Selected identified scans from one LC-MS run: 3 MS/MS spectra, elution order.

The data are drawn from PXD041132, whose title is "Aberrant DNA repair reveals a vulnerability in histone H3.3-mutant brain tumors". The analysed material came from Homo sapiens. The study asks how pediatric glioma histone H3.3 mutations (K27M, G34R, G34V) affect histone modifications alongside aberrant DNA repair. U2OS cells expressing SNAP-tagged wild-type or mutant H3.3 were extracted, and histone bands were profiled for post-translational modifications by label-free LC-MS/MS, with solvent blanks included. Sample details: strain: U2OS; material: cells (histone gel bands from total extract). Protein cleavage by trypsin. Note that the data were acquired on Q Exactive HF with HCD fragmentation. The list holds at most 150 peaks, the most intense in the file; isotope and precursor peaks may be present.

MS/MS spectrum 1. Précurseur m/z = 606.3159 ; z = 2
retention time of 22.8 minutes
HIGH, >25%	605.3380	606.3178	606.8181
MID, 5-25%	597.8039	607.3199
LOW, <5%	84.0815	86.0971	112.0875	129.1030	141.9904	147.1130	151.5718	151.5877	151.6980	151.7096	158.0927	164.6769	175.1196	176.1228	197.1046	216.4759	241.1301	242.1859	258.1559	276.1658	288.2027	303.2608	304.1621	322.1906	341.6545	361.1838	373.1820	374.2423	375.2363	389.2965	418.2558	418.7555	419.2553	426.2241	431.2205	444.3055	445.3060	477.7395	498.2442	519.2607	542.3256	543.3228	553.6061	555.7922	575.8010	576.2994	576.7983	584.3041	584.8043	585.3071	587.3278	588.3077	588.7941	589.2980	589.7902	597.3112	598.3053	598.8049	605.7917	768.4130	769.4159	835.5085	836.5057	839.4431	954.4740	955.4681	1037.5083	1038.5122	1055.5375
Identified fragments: y1 = 175.12 | y2 = 304.16 | y3 = 361.18 | y4 = 498.24 | y5 = 597.31 | y7 = 839.44 | y8 = 954.47 | y8^2+ = 477.74 | y9^2+ = 555.79 | b2 = 258.16 | b3 = 373.18 | b7^2+ = 426.22 | b9 = 1037.51 | b9^2+ = 519.26 | y1-NH3 = 158.09 | b2-NH3 = 241.13 | precursor-NH3^2+ = 597.80 | precursor^2+ = 606.32 | K-NH3 immonium = 84.08 | R-NH3 immonium = 112.09 | y1 13C = 176.12 | precursor-NH3^2+ 13C = 598.31 | precursor-NH3^2+ 13C2 = 598.80 | precursor^2+ 13C = 606.82 | precursor^2+ 13C2 = 607.32 | b9 13C = 1038.51
Peptide candidates:
- TRDNKVHGER (prob. 99%)
Formula: C48H82N20O17 | Calculated mass: 1210.6167 Da | Protein: Threonine--tRNA ligase 1, cytoplasmic (TARS1, P26639) | Order not shown by the fragments: N4-K5

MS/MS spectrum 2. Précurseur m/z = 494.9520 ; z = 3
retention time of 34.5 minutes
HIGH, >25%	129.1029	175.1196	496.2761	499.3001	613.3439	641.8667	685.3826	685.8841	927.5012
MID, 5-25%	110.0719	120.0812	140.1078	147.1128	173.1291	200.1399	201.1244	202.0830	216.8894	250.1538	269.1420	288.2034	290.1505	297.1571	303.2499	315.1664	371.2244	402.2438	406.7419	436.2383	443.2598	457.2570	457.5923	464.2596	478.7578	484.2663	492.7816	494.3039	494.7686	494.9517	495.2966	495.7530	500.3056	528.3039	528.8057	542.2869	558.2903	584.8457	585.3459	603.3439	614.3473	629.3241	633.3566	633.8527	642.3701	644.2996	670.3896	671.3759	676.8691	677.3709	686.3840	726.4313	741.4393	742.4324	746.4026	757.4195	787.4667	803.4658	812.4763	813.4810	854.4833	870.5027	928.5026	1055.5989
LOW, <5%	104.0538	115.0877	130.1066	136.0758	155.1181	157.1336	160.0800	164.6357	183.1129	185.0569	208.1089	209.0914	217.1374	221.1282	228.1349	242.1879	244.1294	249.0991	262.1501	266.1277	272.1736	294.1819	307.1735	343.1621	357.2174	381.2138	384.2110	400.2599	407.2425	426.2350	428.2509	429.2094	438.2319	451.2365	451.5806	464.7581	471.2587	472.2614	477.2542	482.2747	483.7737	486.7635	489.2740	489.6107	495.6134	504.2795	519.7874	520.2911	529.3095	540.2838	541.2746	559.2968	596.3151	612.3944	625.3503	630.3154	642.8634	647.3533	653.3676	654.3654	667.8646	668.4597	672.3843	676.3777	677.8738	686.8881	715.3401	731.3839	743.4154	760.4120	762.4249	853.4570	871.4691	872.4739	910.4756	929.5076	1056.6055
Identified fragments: y1 = 175.12 | y2 = 288.20 | y3 = 402.24 | y4 = 499.30 | y4^2+ = 250.15 | y5 = 613.34 | y5^2+ = 307.17 | y6 = 741.44 | y6^2+ = 371.22 | y7 = 812.48 | y7^2+ = 406.74 | y8 = 927.50 | y8^2+ = 464.26 | y9 = 1055.60 | y9^2+ = 528.30 | y10^2+ = 584.85 | y11^2+ = 641.87 | y12^2+ = 685.38 | y12^3+ = 457.26 | b2 = 201.12 | b3 = 315.17 | b4 = 428.25 | b6 = 671.38 | b8 = 870.50 | b9^2+ = 492.78 | y4-NH3 = 482.27 | y5-NH3 = 596.32 | y8-NH3 = 910.48 | y9-NH3^2+ = 519.79 | y11-NH3^2+ = 633.36 | y12-H2O^2+ = 676.38 | y12-NH3^2+ = 676.87 | b2-H2O = 183.11 | b3-H2O = 297.16 | b6-H2O = 653.37 | b9-H2O^2+ = 483.77 | b9-NH3^2+ = 484.27 | a2 = 173.13 | a4 = 400.26 | precursor-NH3^3+ = 489.27 | precursor^3+ = 494.95 | int. AK = 200.14 | int. SN = 202.08 | int. NL = 228.13 | int. LK = 242.19 | int. KD = 244.13 | int. LKD = 357.22 | int. DAKN = 429.21 | int. SNLK = 443.26 | int. NLKD = 471.26 | y7^2+ 13C = 407.24 | y12^3+ 13C = 457.59 | y8^2+ 13C = 464.76 | precursor-NH3^3+ 13C = 489.61 | y4 13C = 500.31 | y9-NH3^2+ 13C = 520.29 | y9^2+ 13C = 528.81 | y9^2+ 13C2 = 529.31 | y10^2+ 13C = 585.35 | y5 13C = 614.35 | y11-NH3^2+ 13C = 633.85 | y11^2+ 13C = 642.37 | b6 13C = 672.38 | y12-NH3^2+ 13C = 677.37 | y12-NH3^2+ 13C2 = 677.87 | y12^2+ 13C = 685.88 | y12^2+ 13C2 = 686.38 | y12^2+ 13C3 = 686.89 | y7 13C = 813.48 | y8 13C = 928.50 | y8 13C2 = 929.51 | y9 13C = 1056.61
Peptide candidates:
- ISNLKDAKNPNLR (prob. 99%)
Formula: C63H111N21O20 | Calculated mass: 1481.8314 Da | Protein: Transcription elongation factor A protein 1 (TCEA1, P23193) | Order not shown by the fragments: none

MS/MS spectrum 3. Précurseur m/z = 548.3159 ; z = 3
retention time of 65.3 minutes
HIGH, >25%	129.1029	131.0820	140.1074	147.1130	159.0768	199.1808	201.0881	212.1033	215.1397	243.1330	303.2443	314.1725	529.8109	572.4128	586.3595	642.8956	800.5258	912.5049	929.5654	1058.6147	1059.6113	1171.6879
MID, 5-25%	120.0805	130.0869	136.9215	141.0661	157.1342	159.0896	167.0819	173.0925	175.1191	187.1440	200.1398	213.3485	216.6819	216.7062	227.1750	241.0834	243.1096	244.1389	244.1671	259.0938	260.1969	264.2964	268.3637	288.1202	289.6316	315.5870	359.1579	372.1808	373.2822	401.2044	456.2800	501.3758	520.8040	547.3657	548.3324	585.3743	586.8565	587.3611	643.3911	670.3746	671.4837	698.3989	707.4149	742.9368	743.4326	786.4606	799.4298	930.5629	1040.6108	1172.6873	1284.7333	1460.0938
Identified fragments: y1 = 147.11 | y2 = 260.20 | y3 = 373.28 | y3^2+ = 187.14 | y4 = 501.38 | y5 = 572.41 | y6 = 671.48 | y7 = 800.53 | y8 = 929.57 | y9 = 1058.61 | y9^2+ = 529.81 | y10 = 1171.69 | y10^2+ = 586.36 | y11^2+ = 642.90 | y12^2+ = 707.41 | y13^2+ = 742.94 | y14^2+ = 786.46 | b2 = 159.08 | b4 = 359.16 | y1-H2O = 129.10 | y1-NH3 = 130.09 | y8-H2O^2+ = 456.28 | y9-H2O = 1040.61 | y9-H2O^2+ = 520.80 | y12-H2O^2+ = 698.40 | b2-H2O = 141.07 | b3-H2O = 212.10 | a2 = 131.08 | int. AE-CO = 173.09 | int. LI-CO = 199.18 | int. AK = 200.14 | int. AE = 201.09 | int. EL-CO = 215.14 | int. LI = 227.18 | int. EE-H2O = 241.08 | int. EL = 243.13 | int. EE = 259.09 | int. SAE = 288.12 | int. AEL = 314.17 | int. SAEL = 401.20 | int. EL 13C = 244.14 | y10^2+ 13C = 586.86 | y10^2+ 13C2 = 587.36 | y13^2+ 13C = 743.43 | y8 13C = 930.56 | y9 13C = 1059.61 | y10 13C = 1172.69
Peptide candidates:
- ASAELIEEEVAKLLK (prob. 99%)
Formula: C73H127N17O25 | Calculated mass: 1641.9189 Da | Protein: Histidine--tRNA ligase, cytoplasmic (HARS1, P12081) | Order not shown by the fragments: none